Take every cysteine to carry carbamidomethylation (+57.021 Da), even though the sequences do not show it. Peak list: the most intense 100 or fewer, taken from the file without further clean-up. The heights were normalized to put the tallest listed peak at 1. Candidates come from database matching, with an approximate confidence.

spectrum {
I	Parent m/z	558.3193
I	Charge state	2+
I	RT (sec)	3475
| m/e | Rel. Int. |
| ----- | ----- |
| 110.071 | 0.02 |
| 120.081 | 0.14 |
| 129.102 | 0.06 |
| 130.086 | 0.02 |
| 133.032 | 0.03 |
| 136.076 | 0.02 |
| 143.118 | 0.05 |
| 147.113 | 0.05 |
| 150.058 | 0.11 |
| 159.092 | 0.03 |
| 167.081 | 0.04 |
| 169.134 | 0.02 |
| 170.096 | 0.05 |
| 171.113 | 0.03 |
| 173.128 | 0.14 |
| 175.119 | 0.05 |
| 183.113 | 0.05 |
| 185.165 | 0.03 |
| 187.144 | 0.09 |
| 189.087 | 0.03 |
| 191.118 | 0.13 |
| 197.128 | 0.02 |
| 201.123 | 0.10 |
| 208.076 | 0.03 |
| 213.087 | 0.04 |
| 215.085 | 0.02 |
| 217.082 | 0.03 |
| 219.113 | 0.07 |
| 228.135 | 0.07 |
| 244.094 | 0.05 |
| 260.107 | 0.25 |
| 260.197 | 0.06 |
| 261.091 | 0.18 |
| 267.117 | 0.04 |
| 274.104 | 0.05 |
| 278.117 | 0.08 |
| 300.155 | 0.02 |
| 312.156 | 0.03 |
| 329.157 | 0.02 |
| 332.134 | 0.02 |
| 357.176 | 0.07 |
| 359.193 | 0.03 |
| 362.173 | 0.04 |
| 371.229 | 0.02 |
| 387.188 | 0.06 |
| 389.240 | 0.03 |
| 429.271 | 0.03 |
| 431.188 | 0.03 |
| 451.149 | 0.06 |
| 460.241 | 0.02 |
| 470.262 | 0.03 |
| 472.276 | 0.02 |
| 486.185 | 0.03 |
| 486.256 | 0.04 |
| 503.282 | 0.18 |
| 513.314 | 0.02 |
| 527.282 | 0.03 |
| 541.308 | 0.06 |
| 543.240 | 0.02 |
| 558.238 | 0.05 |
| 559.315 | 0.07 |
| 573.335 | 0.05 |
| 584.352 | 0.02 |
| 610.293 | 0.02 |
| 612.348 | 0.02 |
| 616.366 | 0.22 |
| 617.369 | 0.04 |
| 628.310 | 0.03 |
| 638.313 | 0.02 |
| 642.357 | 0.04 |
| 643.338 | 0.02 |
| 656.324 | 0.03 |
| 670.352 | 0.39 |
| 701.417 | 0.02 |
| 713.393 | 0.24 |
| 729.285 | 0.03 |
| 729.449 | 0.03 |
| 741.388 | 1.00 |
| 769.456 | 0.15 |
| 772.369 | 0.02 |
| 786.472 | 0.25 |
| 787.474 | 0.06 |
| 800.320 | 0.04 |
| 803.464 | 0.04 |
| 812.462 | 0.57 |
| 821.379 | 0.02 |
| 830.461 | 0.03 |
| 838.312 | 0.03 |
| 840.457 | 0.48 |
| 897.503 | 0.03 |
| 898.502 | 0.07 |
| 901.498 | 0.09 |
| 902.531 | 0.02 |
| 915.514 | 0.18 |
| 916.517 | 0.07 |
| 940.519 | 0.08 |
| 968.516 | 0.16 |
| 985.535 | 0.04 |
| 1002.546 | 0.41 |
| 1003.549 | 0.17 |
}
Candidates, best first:
  ISEGIINELK: almost certain, 99%
Modified residues: none | Calculated monoisotopic mass: 1114.6234 Da | Precursor mass error: +0.6 ppm | Matched intensity: 29% | Cleavages seen: 9 of 9 | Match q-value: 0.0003 | Precursor neutral mass: 1114.624 Da
Peak labels: y1-H2O (129.102), y1-NH3 (130.086), y1 (147.113), a2 (173.128), b2-H2O (183.113), b2 (201.123), y2 (260.197), internal SEG (274.104), internal EGI (300.155), b3-H2O (312.156), internal INE (357.176), a4 (359.193), y3-H2O (371.229), b4 (387.188), y3 (389.240), internal IINE (470.262), y4-NH3 (486.256), y4 (503.282), y5 (616.366), y5 isotope (617.369), y6 (729.449), y7 (786.472), y7 isotope (787.474), y8-H2O (897.503), y8 (915.514), y8 isotope (916.517), y9 (1002.546), y9 isotope (1003.549)

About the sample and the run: The digesting enzyme was trypsin. MS instrument: Orbitrap Exploris 480.